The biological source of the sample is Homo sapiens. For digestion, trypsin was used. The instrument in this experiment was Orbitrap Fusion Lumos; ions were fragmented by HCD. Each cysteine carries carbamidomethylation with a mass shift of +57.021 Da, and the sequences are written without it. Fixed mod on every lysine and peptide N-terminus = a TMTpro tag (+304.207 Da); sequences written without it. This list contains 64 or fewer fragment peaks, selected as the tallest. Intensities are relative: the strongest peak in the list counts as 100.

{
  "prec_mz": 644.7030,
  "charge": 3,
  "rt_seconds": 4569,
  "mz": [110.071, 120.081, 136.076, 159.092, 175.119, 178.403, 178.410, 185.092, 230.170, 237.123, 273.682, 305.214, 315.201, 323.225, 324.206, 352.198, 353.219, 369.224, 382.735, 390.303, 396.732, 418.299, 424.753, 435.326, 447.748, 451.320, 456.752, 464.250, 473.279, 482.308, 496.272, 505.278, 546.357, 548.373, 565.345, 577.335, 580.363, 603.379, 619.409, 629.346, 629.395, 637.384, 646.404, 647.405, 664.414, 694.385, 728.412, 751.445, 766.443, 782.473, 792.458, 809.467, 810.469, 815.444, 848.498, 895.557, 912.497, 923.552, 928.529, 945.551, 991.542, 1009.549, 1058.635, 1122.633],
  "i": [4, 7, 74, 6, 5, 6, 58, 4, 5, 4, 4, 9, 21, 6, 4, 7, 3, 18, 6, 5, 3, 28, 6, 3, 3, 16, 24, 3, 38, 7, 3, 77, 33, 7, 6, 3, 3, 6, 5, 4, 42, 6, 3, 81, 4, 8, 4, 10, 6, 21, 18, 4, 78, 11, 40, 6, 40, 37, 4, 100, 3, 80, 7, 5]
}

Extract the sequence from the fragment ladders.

The 3+ precursor at m/z 644.7030 corresponds to a neutral mass of 1931.087 Da.

y ladder, read from the C-terminal end, beginning with water plus a proton (19.018):
y1 175.119: +156.101 = R
y3 369.224: +194.105 = tentatively P + P
y4 482.308: +113.084 = L/I
y5 629.346: +147.038 = M(+15.99)
y6 728.412: +99.066 = V
y7 815.444: +87.032 = S
y8 912.497: +97.053 = P
y9 1009.549: +97.052 = P
y10 1122.633: +113.084 = L/I
From the last y ion to the whole peptide (MH+): 809.46 = an unassigned stretch

Reading from the N-terminal end, the b series starts at a proton (1.007):
b1 418.299: +417.292 = L/I with the terminal +304.21
b2 546.357: +128.058 = Q
b3 647.405: +101.048 = T
b4 810.469: +163.064 = Y
b5 923.552: +113.083 = L/I

Together the steps give LQTYLPPSVM(+15.99)L[194.105 Da]R, with each open stretch written as its mass. Each L may be isoleucine.

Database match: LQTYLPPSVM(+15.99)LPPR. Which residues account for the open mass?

194.105: PP, 194.106 by calculation
Whole peptide: calculated 1931.087 Da, measured 1931.087.

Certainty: 0.99
Annotated peaks:
* 175.119 = y1
* 369.224 = y3
* 482.308 = y4
* 629.346 = y5
* 728.412 = y6
* 815.444 = y7
* 912.497 = y8
* 456.752 = y8^2
* 1009.549 = y9
* 505.278 = y9^2
* 1122.633 = y10
* 418.299 = b1
* 546.357 = b2
* 647.405 = b3
* 810.469 = b4
* 923.552 = b5
* 352.198 = y3-NH3
* 565.345 = y5-CH4SO
* 664.414 = y6-CH4SO
* 751.445 = y7-CH4SO
* 848.498 = y8-CH4SO
* 424.753 = y8-CH4SO^2
* 447.748 = y8-H2O^2
* 945.551 = y9-CH4SO
* 991.542 = y9-H2O
* 473.279 = y9-CH4SO^2
* 496.272 = y9-H2O^2
* 1058.635 = y10-CH4SO
* 629.395 = b3-H2O
* 792.458 = b4-H2O
* 390.303 = a1
* 619.409 = a3
* 782.473 = a4
* 895.557 = a5
* 185.092 = internal-PS
* 136.076 = imm Y
* 305.214 = tag ion